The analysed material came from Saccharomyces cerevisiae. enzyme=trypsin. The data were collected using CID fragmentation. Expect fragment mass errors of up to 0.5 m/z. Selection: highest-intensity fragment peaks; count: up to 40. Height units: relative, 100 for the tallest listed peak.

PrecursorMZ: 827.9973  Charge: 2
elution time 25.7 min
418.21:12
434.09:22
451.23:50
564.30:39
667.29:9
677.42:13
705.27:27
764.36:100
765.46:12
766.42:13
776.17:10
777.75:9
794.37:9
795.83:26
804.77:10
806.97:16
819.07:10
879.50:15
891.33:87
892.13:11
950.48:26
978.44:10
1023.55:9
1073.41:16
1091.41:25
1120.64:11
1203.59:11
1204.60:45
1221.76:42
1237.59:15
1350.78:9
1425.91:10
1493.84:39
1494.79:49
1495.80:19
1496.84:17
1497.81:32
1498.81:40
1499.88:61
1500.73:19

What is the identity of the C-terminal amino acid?
Residue: lysine (K).

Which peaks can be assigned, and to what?
y1 +K(itraq8) = 451.23, y2 +L = 564.30, y3 +L = 677.42, y4 +S = 764.36, y5 +D = 879.50, y6 +A = 950.48, y8 +GL = 1120.64, y9 +T = 1221.76, b1 +(itraq8)-E = 434.09, b4 +TGL = 705.27, b6 +AD = 891.33, b7 +S = 978.44, b8 +L = 1091.41, b9 +L = 1204.60, y9-H2O = 1203.59, b8-H2O = 1073.41, p-H2O(2+) = 819.07, y4 M+1 = 765.46, b6 M+1 = 892.13

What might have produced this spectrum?
(itraq8)-ETGLADSLLK(itraq8), 99%

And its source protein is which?
Gamma-glutamyl phosphate reductase (PRO2, P54885), residues 57 to 66.